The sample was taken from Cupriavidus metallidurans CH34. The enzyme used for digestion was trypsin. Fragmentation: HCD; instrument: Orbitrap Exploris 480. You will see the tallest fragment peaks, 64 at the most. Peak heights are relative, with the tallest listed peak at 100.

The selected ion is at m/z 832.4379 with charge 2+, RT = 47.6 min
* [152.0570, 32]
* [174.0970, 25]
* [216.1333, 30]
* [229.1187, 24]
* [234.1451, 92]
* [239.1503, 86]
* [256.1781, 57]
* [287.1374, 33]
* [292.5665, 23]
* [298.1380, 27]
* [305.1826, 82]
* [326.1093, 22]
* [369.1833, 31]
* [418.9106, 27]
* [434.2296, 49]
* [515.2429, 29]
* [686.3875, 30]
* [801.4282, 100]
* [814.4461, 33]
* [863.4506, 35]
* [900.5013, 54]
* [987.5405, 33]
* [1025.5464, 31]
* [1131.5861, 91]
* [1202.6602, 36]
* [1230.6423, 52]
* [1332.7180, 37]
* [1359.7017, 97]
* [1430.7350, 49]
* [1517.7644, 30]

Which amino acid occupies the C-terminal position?
K, lysine.

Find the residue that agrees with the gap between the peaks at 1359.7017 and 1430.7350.
Observed 71.0333, residue mass 71.0371, matched to alanine (A).

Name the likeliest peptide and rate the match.
VRPYAVDVSSGVEASK (high)

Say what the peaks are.
216.1333 = y2-H2O; 229.1187 = int. VE; 234.1451 = y2; 239.1503 = b2-NH3; 256.1781 = b2; 305.1826 = y3; 434.2296 = y4; 801.4282 = b7; 863.4506 = y9; 900.5013 = b8; 987.5405 = b9; 1131.5861 = b11; 1202.6602 = a12; 1230.6423 = b12; 1359.7017 = b13; 1430.7350 = b14; 1517.7644 = b15

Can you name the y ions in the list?
y2, y3, y4 and y9.

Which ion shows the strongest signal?
Ion: b7. m/z: 801.4282. Corresponds to the first 7 residues (VRPYAVD), charge 1+.

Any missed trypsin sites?
No, none.